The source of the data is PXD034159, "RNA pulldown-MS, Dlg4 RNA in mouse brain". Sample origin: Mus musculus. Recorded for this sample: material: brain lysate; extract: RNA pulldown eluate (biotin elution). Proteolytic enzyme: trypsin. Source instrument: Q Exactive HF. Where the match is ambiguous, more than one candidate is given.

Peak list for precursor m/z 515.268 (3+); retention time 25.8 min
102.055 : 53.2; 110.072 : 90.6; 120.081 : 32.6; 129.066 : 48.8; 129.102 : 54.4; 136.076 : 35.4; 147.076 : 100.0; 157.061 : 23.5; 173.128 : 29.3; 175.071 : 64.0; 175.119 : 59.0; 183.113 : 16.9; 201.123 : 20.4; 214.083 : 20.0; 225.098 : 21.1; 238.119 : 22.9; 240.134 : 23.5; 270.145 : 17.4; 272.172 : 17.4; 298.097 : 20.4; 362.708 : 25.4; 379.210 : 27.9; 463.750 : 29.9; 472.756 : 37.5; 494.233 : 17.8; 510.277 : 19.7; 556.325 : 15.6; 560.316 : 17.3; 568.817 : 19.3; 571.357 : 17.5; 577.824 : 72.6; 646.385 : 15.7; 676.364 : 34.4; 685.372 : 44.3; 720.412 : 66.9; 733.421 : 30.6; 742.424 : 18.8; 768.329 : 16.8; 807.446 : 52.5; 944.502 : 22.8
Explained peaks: y1+ = 175.119 | y2+ = 272.172 | y4+ = 510.277 | y6+ = 720.412 | y7+ = 807.446 | y8+ = 944.502 | y8++ = 472.756 | y10++ = 577.824 | y13++ = 685.372 | b2+ = 175.071 | y8-H2O++ = 463.750 | y10-H2O++ = 568.817 | y13-H2O++ = 676.364 | b2-H2O+ = 157.061 | b3-H2O+ = 214.083 | a2+ = 147.076 | internal-HS = 225.098 | imm. H = 110.072
Ranking:
  SSGGTPLHSPLHTPR: very strong, 99%
Chemical formula: C66H106N22O21; Backbone bonds with an ion: 8 of 14; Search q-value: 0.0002; Observed mass: 1542.782 Da; Order taken from the database: G3-T5, P6-L7, P10-L11, H12-T13